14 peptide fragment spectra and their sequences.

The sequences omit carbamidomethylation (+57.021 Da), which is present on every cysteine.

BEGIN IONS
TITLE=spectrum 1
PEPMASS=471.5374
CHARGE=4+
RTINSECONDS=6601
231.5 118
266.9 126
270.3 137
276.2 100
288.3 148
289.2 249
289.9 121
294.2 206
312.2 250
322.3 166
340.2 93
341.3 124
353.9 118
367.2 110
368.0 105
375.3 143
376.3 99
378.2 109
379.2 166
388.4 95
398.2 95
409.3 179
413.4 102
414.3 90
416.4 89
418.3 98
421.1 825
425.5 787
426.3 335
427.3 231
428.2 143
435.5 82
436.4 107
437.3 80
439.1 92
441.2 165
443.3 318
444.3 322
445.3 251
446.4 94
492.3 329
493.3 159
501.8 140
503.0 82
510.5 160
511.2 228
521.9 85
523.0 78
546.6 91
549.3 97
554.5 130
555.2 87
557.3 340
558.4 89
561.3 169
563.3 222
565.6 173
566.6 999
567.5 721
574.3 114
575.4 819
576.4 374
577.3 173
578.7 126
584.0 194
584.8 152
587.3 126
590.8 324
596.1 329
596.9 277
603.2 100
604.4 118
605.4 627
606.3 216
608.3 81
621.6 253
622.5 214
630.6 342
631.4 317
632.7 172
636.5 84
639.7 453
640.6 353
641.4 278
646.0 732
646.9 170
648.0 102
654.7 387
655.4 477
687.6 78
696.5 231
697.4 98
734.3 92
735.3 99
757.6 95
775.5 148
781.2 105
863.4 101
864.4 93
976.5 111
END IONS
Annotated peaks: 575.4: y5, 605.4: b6 or b11++, 639.7: y11++, 654.7: b12++, 576.4: y5 iso1, 492.3: b5, 590.8: y16+++, 696.5: y12++, 322.3: b3, 379.2: b4, 775.5: y7, 288.3: y2, 375.3: y3, 976.5: b9, 863.4: b8, 734.3: b7, 687.6: y12-H2O++
Ranking: {"LAHGLLEELK[+4.0251]TVLSSHK[+4.0251]": "99%"}
Monoisotopic mass: 1882.1128 Da
Error: +4.1 ppm
Explained intensity: 22%
Protein's organism: Homo sapiens
Residues whose order the peaks leave open: A2-H3, T11-V12, L13-S14, H16-K17

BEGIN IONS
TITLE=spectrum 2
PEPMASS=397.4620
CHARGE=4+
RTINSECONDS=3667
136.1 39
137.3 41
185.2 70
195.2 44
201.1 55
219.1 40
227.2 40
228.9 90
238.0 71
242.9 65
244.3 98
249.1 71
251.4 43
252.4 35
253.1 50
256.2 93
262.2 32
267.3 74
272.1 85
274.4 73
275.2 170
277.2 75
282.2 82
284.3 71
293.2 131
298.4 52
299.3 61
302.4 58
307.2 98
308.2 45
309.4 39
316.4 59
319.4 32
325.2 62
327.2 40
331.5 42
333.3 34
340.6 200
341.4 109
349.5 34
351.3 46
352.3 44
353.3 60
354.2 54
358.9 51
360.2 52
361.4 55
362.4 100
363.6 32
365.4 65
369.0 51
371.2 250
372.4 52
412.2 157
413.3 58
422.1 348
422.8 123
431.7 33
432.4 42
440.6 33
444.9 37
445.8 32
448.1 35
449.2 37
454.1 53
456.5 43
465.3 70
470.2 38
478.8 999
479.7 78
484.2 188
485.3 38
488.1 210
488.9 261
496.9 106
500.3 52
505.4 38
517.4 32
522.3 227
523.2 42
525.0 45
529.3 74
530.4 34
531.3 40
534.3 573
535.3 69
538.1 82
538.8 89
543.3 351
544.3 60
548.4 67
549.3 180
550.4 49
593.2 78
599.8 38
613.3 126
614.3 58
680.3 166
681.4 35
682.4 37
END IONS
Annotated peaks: 478.8: y7++, 534.3: y8-H2O++, 543.3: y8++, 422.1: y6++, 340.6: y5++, 484.2: b4-H2O or y11+++, 549.3: y4, 275.2: y4++, 680.3: y5, 412.2: y3, 613.3: b5-H2O, 256.2: b2-H2O, 282.2: y2-NH3 or y6+++, 413.3: y3 iso1, 550.4: y4 iso1, 136.1: immonium Y, 681.4: y5 iso1
Ranking: {"K[+8.0142]HDIELYMHLNR[+10.0083]": "99%"}
Monoisotopic mass: 1585.8154 Da
Error: +2.2 ppm
Explained intensity: 41%
Protein's organism: Homo sapiens
Residues whose order the peaks leave open: K1-I4, L10-R12

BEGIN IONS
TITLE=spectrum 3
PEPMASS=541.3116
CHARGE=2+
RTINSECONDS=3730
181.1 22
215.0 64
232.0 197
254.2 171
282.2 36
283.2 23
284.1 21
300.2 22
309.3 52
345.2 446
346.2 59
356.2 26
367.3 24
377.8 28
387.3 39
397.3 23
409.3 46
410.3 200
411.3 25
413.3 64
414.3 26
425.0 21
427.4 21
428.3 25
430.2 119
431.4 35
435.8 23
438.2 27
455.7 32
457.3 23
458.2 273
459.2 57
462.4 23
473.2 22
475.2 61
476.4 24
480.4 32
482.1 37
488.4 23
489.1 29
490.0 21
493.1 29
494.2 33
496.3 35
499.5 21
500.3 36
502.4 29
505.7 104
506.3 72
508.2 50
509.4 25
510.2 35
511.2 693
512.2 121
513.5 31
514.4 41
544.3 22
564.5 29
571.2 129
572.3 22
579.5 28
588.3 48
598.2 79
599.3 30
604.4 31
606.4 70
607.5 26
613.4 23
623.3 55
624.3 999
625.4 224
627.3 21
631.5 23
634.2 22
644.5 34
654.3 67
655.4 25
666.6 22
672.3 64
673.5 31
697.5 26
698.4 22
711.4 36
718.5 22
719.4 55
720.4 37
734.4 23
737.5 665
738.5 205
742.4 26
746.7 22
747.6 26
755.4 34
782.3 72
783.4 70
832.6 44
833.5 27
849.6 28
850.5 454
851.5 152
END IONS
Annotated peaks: 624.3: y5, 511.2: y4, 737.5: y6, 850.5: y7, 345.2: b3, 458.2: b4, 625.4: y5 iso1, 738.5: y6 iso1, 410.3: y3, 232.0: b2, 851.5: y7 iso1, 571.2: b5, 512.2: y4 iso1, 430.2: a4, 505.7: y8++, 606.4: y5-H2O, 654.3: b6-H2O, 672.3: b6, 459.2: b4 iso1, 719.4: y6-H2O, 755.4: b7-H2O, 607.5: y5-H2O iso1, 655.4: b6-H2O iso1, 411.3: y3 iso1, 181.1: y1, 572.3: b5 iso1
Ranking: {"ACLILTTQR[+6.0201]": "99%"}
Monoisotopic mass: 1080.6057 Da
Error: +2.7 ppm
Explained intensity: 68%
Protein's organism: Homo sapiens
Residues whose order the peaks leave open: T7-Q8

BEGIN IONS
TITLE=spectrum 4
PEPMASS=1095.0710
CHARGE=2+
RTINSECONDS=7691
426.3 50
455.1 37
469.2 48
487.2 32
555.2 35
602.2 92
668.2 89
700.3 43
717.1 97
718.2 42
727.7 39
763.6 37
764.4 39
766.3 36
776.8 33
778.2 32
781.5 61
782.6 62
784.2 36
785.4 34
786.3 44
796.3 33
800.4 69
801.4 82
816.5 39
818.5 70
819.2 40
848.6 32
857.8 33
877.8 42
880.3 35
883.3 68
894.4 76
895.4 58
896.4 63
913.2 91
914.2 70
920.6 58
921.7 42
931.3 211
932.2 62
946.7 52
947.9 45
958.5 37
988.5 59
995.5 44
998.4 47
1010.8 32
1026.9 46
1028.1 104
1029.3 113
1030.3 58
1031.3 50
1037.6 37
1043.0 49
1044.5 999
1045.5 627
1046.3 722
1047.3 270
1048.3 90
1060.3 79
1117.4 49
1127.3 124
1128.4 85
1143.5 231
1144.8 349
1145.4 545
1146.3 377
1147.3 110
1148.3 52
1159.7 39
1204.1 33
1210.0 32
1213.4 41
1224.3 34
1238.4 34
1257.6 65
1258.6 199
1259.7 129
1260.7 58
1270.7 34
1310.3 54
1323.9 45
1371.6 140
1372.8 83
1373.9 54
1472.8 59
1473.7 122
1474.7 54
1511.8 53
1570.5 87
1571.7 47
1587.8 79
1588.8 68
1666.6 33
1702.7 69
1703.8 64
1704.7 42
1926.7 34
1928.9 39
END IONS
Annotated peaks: 1044.5: y9, 1046.3: b9, 1045.5: y9 iso1, 1145.4: b10, 1146.3: b10 iso1, 1047.3: b9 iso1, 1143.5: y10, 931.3: b8, 1258.6: y11, 1371.6: y12, 1259.7: y11 iso1, 1127.3: b10-H2O, 1028.1: b9-H2O, 717.1: b6, 602.2: b5, 913.2: b8-H2O, 1570.5: b14, 1128.4: b10-H2O iso1, 1587.8: y14, 1702.7: y15, 1588.8: y14 iso1, 1703.8: y15 iso1, 932.2: b8 iso1, 1472.8: y13, 1117.4: a10, 469.2: b4-H2O, 718.2: b6 iso1, 1224.3: b11-H2O, 487.2: b4
Ranking: {"DFSHDDTLDVPTQVELLIK[+4.0251]": "99%"}
Monoisotopic mass: 2188.1201 Da
Error: +3.3 ppm
Explained intensity: 59%
Protein's organism: Homo sapiens
Residues whose order the peaks leave open: D1-H4, P11-V14, E15-K19

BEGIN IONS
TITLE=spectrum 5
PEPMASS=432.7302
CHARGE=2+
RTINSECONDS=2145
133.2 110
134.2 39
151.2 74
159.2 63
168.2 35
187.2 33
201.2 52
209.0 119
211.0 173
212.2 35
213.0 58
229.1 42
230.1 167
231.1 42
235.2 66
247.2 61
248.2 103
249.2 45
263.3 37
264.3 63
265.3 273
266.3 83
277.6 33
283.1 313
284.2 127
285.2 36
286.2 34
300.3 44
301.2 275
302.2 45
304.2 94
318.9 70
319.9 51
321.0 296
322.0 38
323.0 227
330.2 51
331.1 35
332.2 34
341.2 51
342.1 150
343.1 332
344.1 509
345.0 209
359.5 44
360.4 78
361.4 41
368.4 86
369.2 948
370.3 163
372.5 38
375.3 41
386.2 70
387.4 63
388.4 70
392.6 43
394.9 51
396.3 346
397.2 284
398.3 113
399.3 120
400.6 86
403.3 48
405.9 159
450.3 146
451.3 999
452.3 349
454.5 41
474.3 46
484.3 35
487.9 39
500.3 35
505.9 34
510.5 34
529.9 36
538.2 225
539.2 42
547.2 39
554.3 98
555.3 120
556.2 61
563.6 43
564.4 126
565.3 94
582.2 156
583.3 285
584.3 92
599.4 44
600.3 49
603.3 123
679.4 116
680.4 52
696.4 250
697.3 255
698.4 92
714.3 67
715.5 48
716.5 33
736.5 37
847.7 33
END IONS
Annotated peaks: 451.3: y3, 452.3: y3 iso1, 396.3: b4-H2O, 283.1: b3-H2O or y4++, 583.3: b5-NH3, 301.2: b3, 265.3: y2, 697.3: b6-NH3, 696.4: b6-H2O, 582.2: b5-H2O, 564.4: y4, 679.4: y5, 133.2: y1-H2O, 248.2: y2-NH3, 584.3: b5-NH3 iso1, 698.4: b6-NH3 iso1, 151.2: y1, 714.3: b6, 159.2: immonium W, 247.2: y2-H2O, 680.4: y5 iso1, 600.3: b5, 736.5: y6, 168.2: b2-H2O
Ranking: {"QGDIWNK[+4.0251]": "99%"}
Monoisotopic mass: 863.4439 Da
Error: +2.2 ppm
Explained intensity: 38%
Protein's organism: Homo sapiens
Residues whose order the peaks leave open: none

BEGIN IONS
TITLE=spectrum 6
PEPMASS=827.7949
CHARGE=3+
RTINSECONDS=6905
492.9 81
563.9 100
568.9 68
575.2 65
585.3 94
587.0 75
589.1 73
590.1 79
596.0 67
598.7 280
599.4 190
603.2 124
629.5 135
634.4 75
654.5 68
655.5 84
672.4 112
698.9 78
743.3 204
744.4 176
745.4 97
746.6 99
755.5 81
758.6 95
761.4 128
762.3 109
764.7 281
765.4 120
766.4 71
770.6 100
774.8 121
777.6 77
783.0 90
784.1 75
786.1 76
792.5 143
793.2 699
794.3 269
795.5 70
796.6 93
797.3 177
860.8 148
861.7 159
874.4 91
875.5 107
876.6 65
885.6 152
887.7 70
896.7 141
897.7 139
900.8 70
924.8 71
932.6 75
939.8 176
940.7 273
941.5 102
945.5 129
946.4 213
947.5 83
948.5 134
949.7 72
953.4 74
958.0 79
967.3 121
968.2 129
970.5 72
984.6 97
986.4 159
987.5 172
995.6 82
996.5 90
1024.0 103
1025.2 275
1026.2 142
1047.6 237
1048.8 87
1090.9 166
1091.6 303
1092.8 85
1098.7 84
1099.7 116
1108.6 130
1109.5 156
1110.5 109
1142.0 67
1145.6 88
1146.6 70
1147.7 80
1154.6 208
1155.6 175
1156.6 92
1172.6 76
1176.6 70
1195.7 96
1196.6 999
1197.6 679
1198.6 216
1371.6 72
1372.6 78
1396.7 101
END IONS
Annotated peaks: 1196.6: y11, 1197.6: y11 iso1, 1025.2: y20++, 743.3: b8-H2O, 986.4: b10, 885.6: y8, 896.7: y17++ or b18-H2O++, 761.4: b8, 603.2: b6, 1099.7: y10, 672.4: y6, 1396.7: y13, 984.6: y9, 585.3: b6-H2O, 996.5: y19++, 655.5: y12++, 1098.7: y21++, 698.9: y13++, 1172.6: b12, 587.0: b12++, 634.4: b13-H2O++, 654.5: y6-H2O, 575.2: a6
Ranking: {"TPSFGISAPQVSIPDVNVNLK[+8.0142]GPK[+8.0142]": "99%"}
Monoisotopic mass: 2480.3610 Da
Error: +0.8 ppm
Explained intensity: 29%
Protein's organism: Homo sapiens
Residues whose order the peaks leave open: T1-S3, S7-A8, P9-Q10, N17-V18, N19-K24

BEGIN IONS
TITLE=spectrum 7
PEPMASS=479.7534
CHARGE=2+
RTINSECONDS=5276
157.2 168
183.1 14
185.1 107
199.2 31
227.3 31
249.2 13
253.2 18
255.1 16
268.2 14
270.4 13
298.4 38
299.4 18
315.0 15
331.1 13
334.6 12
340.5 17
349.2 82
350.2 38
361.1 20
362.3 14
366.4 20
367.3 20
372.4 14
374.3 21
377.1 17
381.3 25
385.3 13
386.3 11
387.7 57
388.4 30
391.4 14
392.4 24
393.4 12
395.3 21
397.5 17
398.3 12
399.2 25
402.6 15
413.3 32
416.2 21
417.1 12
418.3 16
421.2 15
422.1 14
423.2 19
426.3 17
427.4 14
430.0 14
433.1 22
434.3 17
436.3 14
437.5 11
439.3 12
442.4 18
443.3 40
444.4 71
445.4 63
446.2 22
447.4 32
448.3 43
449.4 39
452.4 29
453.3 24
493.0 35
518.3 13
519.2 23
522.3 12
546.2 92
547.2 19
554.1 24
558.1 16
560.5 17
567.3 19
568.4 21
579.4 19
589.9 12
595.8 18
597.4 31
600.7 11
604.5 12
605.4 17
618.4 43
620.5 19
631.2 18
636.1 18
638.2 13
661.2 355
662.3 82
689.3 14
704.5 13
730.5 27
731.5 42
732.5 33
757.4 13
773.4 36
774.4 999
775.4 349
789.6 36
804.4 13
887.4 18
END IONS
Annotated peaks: 774.4: y6, 661.2: y5, 775.4: y6 iso1, 157.2: a2, 185.1: b2, 546.2: y4, 662.3: y5 iso1, 387.7: y6++, 413.3: b4, 399.2: y3, 395.3: b4-H2O, 547.2: y4 iso1
Ranking: {"ALLDFEDK[+8.0142]": "99%"}
Monoisotopic mass: 957.4899 Da
Error: +2.5 ppm
Explained intensity: 54%
Protein's organism: Homo sapiens
Residues whose order the peaks leave open: A1-L2, E6-K8

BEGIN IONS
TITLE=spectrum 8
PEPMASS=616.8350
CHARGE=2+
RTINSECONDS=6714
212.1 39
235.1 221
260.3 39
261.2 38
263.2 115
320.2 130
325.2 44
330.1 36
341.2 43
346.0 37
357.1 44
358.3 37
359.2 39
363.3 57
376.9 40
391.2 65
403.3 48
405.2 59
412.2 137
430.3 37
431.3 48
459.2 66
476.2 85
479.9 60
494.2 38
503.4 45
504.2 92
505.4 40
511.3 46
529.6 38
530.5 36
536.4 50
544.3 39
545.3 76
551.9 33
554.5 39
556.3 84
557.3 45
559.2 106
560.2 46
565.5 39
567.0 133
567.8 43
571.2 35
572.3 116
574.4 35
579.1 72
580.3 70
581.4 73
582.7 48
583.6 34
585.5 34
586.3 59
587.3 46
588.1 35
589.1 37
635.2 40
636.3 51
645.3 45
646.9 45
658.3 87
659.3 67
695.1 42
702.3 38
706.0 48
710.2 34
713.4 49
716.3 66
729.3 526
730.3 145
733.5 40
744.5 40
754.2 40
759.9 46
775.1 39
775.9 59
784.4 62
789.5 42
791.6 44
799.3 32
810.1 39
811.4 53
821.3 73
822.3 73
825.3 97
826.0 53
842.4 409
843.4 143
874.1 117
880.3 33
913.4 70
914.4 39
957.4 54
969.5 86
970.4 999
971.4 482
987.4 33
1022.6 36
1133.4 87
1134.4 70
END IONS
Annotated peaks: 970.4: y9, 729.3: y6, 971.4: y9 iso1, 842.4: y7, 235.1: a2, 730.3: y6 iso1, 843.4: y7 iso1, 412.2: y4, 320.2: b3, 263.2: b2, 504.2: b5, 1133.4: y10, 821.3: b7, 913.4: y8, 1134.4: y10 iso1, 325.2: y3, 635.2: b6, 505.4: b5 iso1, 212.1: y2, 914.4: y8 iso1
Ranking: {"VYGALMWSLGK[+8.0142]": "99%"}
Monoisotopic mass: 1231.6515 Da
Error: +3.2 ppm
Explained intensity: 48%
Residues whose order the peaks leave open: G10-K11

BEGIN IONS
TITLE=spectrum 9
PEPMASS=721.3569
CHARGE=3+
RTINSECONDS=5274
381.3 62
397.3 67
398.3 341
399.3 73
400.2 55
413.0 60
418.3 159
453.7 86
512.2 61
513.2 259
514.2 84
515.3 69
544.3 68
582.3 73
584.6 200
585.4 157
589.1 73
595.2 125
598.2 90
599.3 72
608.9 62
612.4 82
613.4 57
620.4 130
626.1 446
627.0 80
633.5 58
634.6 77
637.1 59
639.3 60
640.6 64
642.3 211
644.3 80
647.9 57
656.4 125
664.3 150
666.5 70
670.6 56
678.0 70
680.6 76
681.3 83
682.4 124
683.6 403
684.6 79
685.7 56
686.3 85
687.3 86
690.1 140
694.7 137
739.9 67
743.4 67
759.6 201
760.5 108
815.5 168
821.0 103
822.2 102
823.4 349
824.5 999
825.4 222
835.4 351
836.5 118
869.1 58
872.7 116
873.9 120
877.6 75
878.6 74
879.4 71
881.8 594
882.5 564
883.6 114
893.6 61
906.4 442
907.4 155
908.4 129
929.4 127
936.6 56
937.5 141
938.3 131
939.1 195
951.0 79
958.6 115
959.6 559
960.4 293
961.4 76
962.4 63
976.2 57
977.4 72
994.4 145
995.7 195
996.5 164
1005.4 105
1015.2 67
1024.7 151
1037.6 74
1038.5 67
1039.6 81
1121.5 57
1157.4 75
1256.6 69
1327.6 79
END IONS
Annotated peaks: 824.5: y14++, 881.8: y15++, 626.1: y16+++, 906.4: y8, 683.6: y18+++, 835.4: y7, 398.3: y3, 513.2: y4, 642.3: y5 or y11++, 418.3: y7++, 907.4: y8 iso1, 1024.7: y18++, 664.3: b12++ or y17+++, 994.4: b9, 836.5: y7 iso1, 1005.4: y9, 453.7: y8++, 514.2: y4 iso1, 681.3: y6-H2O, 644.3: b6, 1327.6: b12, 1157.4: b10, 399.3: y3 iso1, 977.4: b9-NH3, 1256.6: b11
Ranking: {"NGDLDEVK[+8.0142]DYVAK[+8.0142]GEDVNR[+10.0083]": "99%"}
Monoisotopic mass: 2161.0498 Da
Error: -0.4 ppm
Explained intensity: 40%
Protein's organism: Homo sapiens
Residues whose order the peaks leave open: G2-D3, V7-D9, K13-E15, V17-R19

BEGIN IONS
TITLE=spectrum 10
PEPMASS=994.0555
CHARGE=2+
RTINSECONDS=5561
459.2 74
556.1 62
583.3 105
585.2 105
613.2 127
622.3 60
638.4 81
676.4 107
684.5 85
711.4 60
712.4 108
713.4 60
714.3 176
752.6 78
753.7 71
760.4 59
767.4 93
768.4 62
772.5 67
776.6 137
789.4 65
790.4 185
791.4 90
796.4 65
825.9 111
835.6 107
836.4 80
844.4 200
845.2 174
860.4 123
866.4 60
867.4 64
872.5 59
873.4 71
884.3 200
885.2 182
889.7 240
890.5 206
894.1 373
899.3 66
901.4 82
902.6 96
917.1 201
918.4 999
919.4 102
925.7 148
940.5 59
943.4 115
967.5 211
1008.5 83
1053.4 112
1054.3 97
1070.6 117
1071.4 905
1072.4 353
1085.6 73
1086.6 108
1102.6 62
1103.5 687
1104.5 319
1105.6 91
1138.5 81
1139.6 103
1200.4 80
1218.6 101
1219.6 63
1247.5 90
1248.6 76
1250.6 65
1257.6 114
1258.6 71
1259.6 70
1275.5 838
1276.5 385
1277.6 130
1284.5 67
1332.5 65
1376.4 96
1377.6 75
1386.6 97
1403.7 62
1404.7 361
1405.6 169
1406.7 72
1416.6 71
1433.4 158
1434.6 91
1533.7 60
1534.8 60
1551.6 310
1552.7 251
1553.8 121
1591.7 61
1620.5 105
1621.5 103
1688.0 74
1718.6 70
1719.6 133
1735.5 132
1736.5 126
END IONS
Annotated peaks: 1275.5: y11, 1103.5: y9, 1276.5: y11 iso1, 894.1: y15++, 1404.7: y12, 1104.5: y9 iso1, 1551.6: y13, 1552.7: y13 iso1, 917.1: b16++, 844.4: y14++, 884.3: b8, 790.4: y6, 1405.6: y12 iso1, 860.4: b15++, 1257.6: y11-H2O, 712.4: b6, 676.4: y5, 583.3: b5, 1218.6: y10, 1386.6: y12-H2O, 791.4: y6 iso1, 638.4: y11++, 1085.6: y9-H2O, 772.5: y6-H2O, 867.4: b8-NH3, 1219.6: y10 iso1, 866.4: b8-H2O, 713.4: b6 iso1, 1533.7: y13-H2O, 872.5: y7-NH3
Ranking: {"AEVK[+8.0142]FEGDTLVNR[+10.0083]IELK[+8.0142]": "99%"}
Monoisotopic mass: 1986.0996 Da
Error: -1.6 ppm
Explained intensity: 40%
Protein's organism: Aequorea victoria
Residues whose order the peaks leave open: A1-E2, T9-V11, R13-E15

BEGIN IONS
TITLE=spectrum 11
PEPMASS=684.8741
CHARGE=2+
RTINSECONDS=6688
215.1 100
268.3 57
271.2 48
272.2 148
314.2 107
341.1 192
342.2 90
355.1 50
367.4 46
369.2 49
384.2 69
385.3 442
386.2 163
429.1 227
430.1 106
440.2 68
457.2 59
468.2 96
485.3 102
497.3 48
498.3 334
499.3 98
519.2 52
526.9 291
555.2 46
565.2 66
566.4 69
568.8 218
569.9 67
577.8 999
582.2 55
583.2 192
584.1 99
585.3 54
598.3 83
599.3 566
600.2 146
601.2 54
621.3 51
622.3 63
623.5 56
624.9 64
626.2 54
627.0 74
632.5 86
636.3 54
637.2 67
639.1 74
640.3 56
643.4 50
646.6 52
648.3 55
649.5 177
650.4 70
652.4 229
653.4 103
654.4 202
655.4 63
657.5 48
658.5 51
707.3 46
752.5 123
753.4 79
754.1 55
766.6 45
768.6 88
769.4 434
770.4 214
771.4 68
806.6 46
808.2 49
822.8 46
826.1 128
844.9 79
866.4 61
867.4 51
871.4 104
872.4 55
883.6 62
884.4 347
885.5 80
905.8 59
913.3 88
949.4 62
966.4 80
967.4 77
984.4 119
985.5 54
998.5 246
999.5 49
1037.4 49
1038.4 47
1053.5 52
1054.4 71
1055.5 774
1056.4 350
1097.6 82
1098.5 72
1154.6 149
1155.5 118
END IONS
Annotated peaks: 577.8: y11++, 1055.5: y10, 599.3: y5, 385.3: y3 or y7++, 769.4: y7, 1056.4: y10 iso1, 884.4: y8, 498.3: y4, 998.5: y9, 583.2: b6-NH3, 1154.6: y11, 272.2: y2, 600.2: b6, 752.5: y7-NH3 or b8-H2O, 984.4: b10, 1155.5: y11 iso1, 314.2: b3, 871.4: b9, 485.3: b5, 215.1: b2, 584.1: b6-NH3 iso1, 499.3: y4 iso1, 468.2: b5-NH3, 1097.6: b11, 966.4: b10-H2O, 885.5: y8 iso1, 1098.5: b11 iso1, 866.4: y8-H2O, 457.2: a5, 872.4: b9 iso1, 985.5: b10 iso1, 601.2: b6 iso1, 999.5: y9 iso1, 1037.4: y10-H2O
Ranking: {"DVVGNDVATILSR[+10.0083]": "99%"}
Monoisotopic mass: 1367.7284 Da
Error: +3.8 ppm
Explained intensity: 55%
Protein's organism: Homo sapiens
Residues whose order the peaks leave open: D1-V2, V7-A8, S12-R13

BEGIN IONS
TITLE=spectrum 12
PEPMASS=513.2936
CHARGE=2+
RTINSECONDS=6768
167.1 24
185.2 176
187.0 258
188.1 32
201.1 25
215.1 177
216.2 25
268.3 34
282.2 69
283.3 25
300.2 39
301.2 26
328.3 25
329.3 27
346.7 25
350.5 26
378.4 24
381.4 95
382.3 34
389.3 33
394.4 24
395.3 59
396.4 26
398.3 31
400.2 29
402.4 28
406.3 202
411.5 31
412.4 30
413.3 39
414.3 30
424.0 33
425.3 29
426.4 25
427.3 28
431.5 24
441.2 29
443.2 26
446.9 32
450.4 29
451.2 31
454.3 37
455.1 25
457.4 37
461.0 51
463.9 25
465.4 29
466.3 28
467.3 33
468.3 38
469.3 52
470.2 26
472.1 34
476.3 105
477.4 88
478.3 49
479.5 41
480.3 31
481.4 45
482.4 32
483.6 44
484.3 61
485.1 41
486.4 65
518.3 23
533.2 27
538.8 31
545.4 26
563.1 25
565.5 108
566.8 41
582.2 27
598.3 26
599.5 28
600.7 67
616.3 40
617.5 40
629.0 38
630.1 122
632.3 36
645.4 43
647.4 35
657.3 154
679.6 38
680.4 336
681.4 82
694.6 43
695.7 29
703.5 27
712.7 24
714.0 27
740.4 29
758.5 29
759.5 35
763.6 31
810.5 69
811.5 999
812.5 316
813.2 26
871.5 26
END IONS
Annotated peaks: 811.5: y7, 680.4: y6, 812.5: y7 iso1, 187.0: a2, 406.3: y7++, 215.1: b2, 565.5: y5, 381.4: y3, 681.4: y6 iso1, 645.4: b6, 382.3: y3 iso1, 268.3: y2, 740.4: b7-H2O, 871.5: b8
Ranking: {"DVMDALILK[+8.0142]": "99%"}
Monoisotopic mass: 1024.5718 Da
Error: +0.8 ppm
Explained intensity: 45%
Protein's organism: Homo sapiens
Residues whose order the peaks leave open: D1-V2, A5-L6

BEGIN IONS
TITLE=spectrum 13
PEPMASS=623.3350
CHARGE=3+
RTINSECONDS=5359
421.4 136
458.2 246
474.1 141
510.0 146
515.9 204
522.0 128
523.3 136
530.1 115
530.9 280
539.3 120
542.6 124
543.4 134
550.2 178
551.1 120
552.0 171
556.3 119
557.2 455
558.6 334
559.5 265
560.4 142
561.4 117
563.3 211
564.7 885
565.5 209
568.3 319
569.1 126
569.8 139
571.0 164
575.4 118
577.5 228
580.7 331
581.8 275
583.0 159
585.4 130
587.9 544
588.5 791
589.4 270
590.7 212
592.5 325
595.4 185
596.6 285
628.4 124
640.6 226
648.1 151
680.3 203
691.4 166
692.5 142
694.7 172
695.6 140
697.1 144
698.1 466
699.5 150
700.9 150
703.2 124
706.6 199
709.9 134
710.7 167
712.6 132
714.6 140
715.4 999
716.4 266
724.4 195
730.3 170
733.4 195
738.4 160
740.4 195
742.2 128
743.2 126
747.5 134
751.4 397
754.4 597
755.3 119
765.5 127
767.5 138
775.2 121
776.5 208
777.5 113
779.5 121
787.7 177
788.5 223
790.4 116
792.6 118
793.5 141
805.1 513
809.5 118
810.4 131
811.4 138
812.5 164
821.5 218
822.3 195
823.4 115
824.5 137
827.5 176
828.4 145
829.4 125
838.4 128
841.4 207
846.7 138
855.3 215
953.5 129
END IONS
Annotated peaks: 715.4: y7, 754.4: y14++, 805.1: y15++, 698.1: y13++, 557.2: y5, 716.4: y7 iso1, 458.2: y4 or y9++, 577.5: b11++, 515.9: y10++, 953.5: b9, 838.4: b8, 628.4: y6
Ranking: {"ASTTLDIK[+8.0142]DSISAVSSEK[+8.0142]": "99%"}
Monoisotopic mass: 1866.9757 Da
Error: +4.0 ppm
Explained intensity: 21%
Protein's organism: Homo sapiens
Residues whose order the peaks leave open: A1-T3, D6-K8, S10-I11, V14-K18

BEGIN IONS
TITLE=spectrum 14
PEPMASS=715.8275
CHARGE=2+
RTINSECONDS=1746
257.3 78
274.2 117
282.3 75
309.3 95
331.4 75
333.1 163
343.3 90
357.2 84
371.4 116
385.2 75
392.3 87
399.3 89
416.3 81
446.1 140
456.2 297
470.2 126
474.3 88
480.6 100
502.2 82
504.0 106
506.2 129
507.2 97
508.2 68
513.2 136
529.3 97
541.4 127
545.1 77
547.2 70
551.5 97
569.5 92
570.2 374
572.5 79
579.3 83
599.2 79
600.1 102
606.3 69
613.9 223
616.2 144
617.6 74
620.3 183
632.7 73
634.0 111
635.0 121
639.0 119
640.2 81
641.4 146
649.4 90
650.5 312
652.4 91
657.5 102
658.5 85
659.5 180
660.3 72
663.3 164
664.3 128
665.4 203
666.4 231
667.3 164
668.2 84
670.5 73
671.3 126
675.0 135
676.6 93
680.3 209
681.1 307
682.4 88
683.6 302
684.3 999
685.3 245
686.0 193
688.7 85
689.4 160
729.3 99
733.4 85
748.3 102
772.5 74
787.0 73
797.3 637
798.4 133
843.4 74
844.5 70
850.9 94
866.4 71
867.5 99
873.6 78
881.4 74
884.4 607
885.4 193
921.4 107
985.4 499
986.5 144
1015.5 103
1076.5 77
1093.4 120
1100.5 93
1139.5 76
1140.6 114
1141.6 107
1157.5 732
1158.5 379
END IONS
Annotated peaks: 684.3: y5, 1157.5: y10, 797.3: y6, 884.4: y7, 985.4: y8, 1158.5: y10 iso1, 570.2: y4, 456.2: y3, 685.3: y5 iso1, 885.4: y7 iso1, 659.5: y11++, 986.5: y8 iso1, 616.2: b6-H2O, 446.1: b4, 798.4: y6 iso1, 729.3: b7-H2O, 529.3: b5-H2O, 1100.5: y9, 399.3: y6++, 579.3: y10++, 1139.5: y10-H2O, 843.4: b8-H2O, 866.4: y7-H2O, 547.2: b5
Ranking: {"LCGDTSLNNM[+15.9949]QR[+6.0201]": "99%"}
Monoisotopic mass: 1429.6385 Da
Error: +1.3 ppm
Explained intensity: 42%
Protein's organism: Homo sapiens
Residues whose order the peaks leave open: M10-R12

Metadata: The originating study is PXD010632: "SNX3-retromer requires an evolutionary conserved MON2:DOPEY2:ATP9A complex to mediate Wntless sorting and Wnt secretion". The sample was prepared from Homo sapiens. Sample conditions: strain: RPE-1; material: cell lysate; extract: GFP nanotrap immunoprecipitation; silac channels: GFP (light), GFP-SNX3 (medium), GFP-SNX12 (heavy). Proteins were cut into peptides with trypsin. Instrument: LTQ Orbitrap Velos; fragmentation: CID. Fragments were measured at unit resolution, so match them within 0.5 m/z.